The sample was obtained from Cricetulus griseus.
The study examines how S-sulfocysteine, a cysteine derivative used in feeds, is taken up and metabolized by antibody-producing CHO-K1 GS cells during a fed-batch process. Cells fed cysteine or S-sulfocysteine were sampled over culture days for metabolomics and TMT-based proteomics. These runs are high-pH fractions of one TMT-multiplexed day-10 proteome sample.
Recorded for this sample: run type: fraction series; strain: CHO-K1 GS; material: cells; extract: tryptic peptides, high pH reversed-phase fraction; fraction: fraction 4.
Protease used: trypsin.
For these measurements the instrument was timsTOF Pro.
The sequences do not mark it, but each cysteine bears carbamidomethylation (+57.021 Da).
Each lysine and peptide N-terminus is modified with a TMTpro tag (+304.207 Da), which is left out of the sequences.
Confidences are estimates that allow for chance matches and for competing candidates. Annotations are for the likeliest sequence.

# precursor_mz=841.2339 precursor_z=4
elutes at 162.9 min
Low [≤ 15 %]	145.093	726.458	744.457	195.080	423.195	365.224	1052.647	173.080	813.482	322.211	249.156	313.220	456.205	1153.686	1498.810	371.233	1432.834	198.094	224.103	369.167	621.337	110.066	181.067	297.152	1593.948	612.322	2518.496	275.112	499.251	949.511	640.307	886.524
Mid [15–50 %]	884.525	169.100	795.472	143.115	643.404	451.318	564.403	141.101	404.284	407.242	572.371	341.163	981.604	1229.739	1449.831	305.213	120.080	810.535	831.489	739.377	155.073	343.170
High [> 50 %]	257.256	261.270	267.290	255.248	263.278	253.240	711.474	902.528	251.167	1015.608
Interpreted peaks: y1 = 451.318; y2 = 564.403; y3 = 711.474; y4 = 810.535; y6 = 981.604; y7 = 1052.647; y8 = 1153.686; y11 = 1449.831; b1 = 404.284; b3 = 572.371; b4 = 643.404; b5 = 744.457; b6 = 831.489; b7 = 902.528; b8 = 1015.608; b10 = 1229.739; b6-18 = 813.482; b7-18 = 884.525; b13-17 = 1498.810; internal-PAATSA = 499.251; imm. F = 120.080; tag ion = 305.213
Proposed peptide: VPAATSAIITNDGIGINPAQTAGNVFLK
Confidence: 99%
Molecular formula: C138[13C]14H251N35[15N]4O45
Calculated monoisotopic mass: 3360.8902 Da
Bonds covered: 16 of 27
From protein: Ubiquitin-fold modifier 1 (Ufm1, A0A8C2MV84)
Position in protein: 42-69
Taxon: Cricetulus griseus
Precursor neutral mass: 3360.906 Da
Order not shown by the fragments: P2-A3, I9-T10, N11-N17, P18-Q20, G23-N24